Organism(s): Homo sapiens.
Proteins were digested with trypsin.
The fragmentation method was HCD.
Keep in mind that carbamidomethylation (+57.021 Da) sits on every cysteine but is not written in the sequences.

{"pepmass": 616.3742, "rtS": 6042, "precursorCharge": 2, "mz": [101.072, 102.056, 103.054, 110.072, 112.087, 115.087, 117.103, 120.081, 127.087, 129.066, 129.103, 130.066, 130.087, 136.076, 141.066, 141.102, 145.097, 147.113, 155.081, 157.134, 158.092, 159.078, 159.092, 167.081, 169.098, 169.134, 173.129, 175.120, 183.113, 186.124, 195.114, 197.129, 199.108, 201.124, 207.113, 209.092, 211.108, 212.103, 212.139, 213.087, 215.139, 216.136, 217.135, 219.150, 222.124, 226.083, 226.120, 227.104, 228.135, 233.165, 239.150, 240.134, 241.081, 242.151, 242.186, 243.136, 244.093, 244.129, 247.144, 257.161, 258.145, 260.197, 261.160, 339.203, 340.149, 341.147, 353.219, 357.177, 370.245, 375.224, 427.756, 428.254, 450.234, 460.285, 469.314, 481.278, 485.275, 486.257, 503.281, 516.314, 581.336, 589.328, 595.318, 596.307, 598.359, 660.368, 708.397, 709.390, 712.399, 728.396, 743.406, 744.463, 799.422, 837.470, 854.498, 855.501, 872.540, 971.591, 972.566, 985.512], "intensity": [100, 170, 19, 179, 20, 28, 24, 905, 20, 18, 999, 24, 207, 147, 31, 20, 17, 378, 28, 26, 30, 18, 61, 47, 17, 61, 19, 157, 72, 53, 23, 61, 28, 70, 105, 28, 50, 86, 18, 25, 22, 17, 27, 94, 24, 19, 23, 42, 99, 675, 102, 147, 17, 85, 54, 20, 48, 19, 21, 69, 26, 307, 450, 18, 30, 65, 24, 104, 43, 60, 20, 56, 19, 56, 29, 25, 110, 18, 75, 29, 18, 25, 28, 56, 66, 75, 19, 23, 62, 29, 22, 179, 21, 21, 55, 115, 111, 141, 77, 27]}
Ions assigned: 129.103 [y(1)-H2O+], 120.081 [immonium F], 233.165 [a(2)+], 261.160 [b(2)+], 147.113 [y(1)+], 260.197 [y(2)+], 130.087 [y(1)-NH3+], 744.463 [y(6)+], 971.591 [y(8)+], 855.501 [y(7)-NH3+], 485.275 [y(4)-H2O+], 357.177 [int. LQD], 101.072 [immonium Q], 228.135 [int. VQ], 219.150 [int. FV-CO], 242.151 [int. LQ], 503.281 [y(4)+], 257.161 [int. QK], 375.224 [y(3)+], 428.254 [y(7)-NH3++], 242.186 [y(2)-H2O+], 244.093 [int. QD], 370.245 [int. QKL], 469.314 [int. VQKL], 247.144 [int. FV], 427.756 [y(7)-H2O++], 486.257 [y(4)-NH3+]
Sequence: LFVQKLQDLK, probability 0.99
Modifications: none
Elemental formula: C58H98N14O15
Calculated mass: 1230.7336 Da
Mass error: +0.2 ppm
Cleavages seen: 6 of 9
Source protein: Guanylate-binding protein 1 (GBP1, P32455)
Position in protein: 435-444
Precursor neutral mass: 1230.734 Da
Residues whose order the peaks leave open: L1-F2, V3-Q4, K5-L6